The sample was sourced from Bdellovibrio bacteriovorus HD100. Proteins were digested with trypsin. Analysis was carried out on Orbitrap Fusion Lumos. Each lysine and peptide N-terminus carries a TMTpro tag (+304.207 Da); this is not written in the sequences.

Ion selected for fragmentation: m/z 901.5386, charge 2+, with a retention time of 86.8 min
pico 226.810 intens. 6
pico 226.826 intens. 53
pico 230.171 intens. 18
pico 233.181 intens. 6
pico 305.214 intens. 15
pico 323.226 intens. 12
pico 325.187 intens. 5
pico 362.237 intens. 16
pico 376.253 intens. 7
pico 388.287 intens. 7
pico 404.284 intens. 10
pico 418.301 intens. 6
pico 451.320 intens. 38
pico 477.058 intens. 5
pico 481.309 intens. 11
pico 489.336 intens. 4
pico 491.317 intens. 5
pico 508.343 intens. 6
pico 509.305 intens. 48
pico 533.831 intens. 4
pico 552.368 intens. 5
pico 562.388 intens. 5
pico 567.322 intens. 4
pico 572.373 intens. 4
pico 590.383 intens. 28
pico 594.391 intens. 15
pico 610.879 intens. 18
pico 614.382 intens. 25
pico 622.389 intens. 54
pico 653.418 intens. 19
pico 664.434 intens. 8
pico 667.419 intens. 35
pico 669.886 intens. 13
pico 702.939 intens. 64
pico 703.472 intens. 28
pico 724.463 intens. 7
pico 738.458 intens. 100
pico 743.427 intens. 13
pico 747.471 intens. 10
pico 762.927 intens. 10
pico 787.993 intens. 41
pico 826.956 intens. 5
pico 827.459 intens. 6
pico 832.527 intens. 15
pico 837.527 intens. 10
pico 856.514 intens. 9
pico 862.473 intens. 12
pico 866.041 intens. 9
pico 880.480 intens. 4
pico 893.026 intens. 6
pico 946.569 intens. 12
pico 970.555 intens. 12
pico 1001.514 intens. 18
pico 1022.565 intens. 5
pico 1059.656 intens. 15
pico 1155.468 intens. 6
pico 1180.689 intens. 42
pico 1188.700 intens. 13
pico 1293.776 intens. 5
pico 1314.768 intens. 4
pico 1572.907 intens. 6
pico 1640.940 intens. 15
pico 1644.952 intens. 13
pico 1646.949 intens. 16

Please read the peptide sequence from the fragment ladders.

The precursor has m/z 901.5386 and charge 2+, which gives a neutral mass of 1801.063 Da.

Start at 19.018 (water plus a proton) and follow the y series from the C-terminus:
y1 451.320: +432.302 = K(+304.21)
y2 614.382: +163.062 = Y
y3 743.427: +129.045 = E
y4 856.514: +113.087 = L/I
y5 970.555: +114.041 = N
y7 1180.689: +210.134 = maybe L/I + P; order not shown
y8 1293.776: +113.087 = L/I
Delta (MH+ - last y): 508.29 = maybe F + G, after taking off the terminal +304.21; order not shown

Starting from a proton (1.007), the b series reads from the N-terminus:
b1 362.237: +361.230 = G with the terminal +304.21
b2 509.305: +147.068 = F
b3 622.389: +113.084 = L/I
b5 832.527: +210.138 = maybe L/I + P; order not shown
b6 946.569: +114.042 = N
b7 1059.656: +113.087 = L/I
b8 1188.700: +129.044 = E
Beyond the last b ion, up to the whole peptide (MH+, less water): 595.36 = maybe K(+304.21) + Y; order not shown

Putting the steps together: GFL<210.138>NLEYK. This is not a full sequence. Mass does not tell L from I, so L stands for either.

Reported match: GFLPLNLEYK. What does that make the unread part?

PL weighs 210.137, for the gap of 210.138.
Calculated mass 1801.064 Da; observed 1801.063 Da.

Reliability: 99%
Interpreted peaks:
* 622.389 = b3
* 509.305 = b2
* 1180.689 = y7
* 451.320 = y1
* 614.382 = y2
* 362.237 = b1
* 594.391 = a3
* 832.527 = b5
* 305.214 = tag ion
* 1059.656 = b7
* 1188.700 = b8
* 743.427 = y3
* 946.569 = b6
* 970.555 = y5
* 481.309 = a2
* 856.514 = y4
* 893.026 = p-NH3(2+)
* 1293.776 = y8
* 325.187 = int(PLN)